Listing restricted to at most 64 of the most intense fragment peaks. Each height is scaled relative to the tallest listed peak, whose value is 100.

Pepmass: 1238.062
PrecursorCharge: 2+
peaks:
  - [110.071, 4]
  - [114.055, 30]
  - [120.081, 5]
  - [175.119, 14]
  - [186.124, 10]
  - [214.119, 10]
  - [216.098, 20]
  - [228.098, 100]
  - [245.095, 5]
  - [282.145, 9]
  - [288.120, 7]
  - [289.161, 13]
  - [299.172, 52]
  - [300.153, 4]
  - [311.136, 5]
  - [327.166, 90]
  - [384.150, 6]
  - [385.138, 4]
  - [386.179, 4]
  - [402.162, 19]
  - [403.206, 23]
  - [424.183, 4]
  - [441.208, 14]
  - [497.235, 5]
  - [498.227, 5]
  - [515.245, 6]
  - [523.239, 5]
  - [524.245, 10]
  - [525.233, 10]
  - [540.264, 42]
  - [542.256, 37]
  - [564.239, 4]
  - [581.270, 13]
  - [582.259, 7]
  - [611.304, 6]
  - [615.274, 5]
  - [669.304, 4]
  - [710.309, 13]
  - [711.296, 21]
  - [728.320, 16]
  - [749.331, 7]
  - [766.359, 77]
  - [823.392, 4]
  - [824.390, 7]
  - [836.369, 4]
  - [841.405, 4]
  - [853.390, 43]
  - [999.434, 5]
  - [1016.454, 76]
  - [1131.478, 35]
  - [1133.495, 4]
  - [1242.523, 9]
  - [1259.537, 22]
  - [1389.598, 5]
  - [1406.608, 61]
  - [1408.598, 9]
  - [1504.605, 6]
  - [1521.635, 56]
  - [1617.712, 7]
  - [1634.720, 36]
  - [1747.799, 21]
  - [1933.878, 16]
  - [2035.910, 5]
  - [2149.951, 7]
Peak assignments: 175.119 -> y(1) +R, 289.161 -> y(2) +N, 403.206 -> y(3) +N, 540.264 -> y(4) +H, 669.304 -> y(5) +E, 766.359 -> y(6) +P, 853.390 -> y(7) +S, 1016.454 -> y(8) +Y, 1131.478 -> y(9) +D, 1259.537 -> y(10) +Q, 1406.608 -> y(11) +F, 1521.635 -> y(12) +D, 1634.720 -> y(13) +L, 1747.799 -> y(14) +L, 1933.878 -> y(16) +GE, 114.055 -> b(1) +[Acetyl]-A, 228.098 -> b(2) +N, 327.166 -> b(3) +V, 441.208 -> b(4) +N, 542.256 -> b(5) +T, 728.320 -> b(7) +GE, 841.405 -> b(8) +L, 386.179 -> y(3)-NH3, 523.239 -> y(4)-NH3, 749.331 -> y(6)-NH3, 836.369 -> y(7)-NH3, 999.434 -> y(8)-NH3, 1242.523 -> y(10)-NH3, 1504.605 -> y(12)-NH3, 424.183 -> b(4)-NH3, 524.245 -> b(5)-H2O, 525.233 -> b(5)-NH3, 581.270 -> b(6)-H2O, 710.309 -> b(7)-H2O, 711.296 -> b(7)-NH3, 823.392 -> b(8)-H2O, 299.172 -> a(3), 186.124 -> int NV-CO, 214.119 -> int NV, 216.098 -> int NT, 282.145 -> int GEL-H2O, 288.120 -> int TGE, 300.153 -> int GEL, 402.162 -> int NTGE, 110.071 -> imm(H), 120.081 -> imm(F)
Ranking:
- [Acetyl]-ANVNTGELLDFQDYSPEHNNR - near certain, 99%
Calculated monoisotopic mass: 2474.1098 Da
Bonds covered: 19 of 20
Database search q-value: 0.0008
Taxon: Spodoptera frugiperda
Neutral mass: 2474.109 Da
Order taken from the database: G6-E7

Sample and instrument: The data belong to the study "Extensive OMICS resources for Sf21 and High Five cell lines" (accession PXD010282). The study's record names Spodoptera frugiperda and Trichoplusia ni. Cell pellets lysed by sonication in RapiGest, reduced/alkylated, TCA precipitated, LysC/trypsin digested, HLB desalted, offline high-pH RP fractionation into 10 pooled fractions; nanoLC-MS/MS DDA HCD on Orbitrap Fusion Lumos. The sample: strain: Sf21; material: cells; extract: tryptic peptides, high pH reversed-phase prefractionated; method: MaxQuant Andromeda peak list, HCD FTMS. The proteins underwent trypsin digestion. Note that fragments of known charge are reported as if singly charged.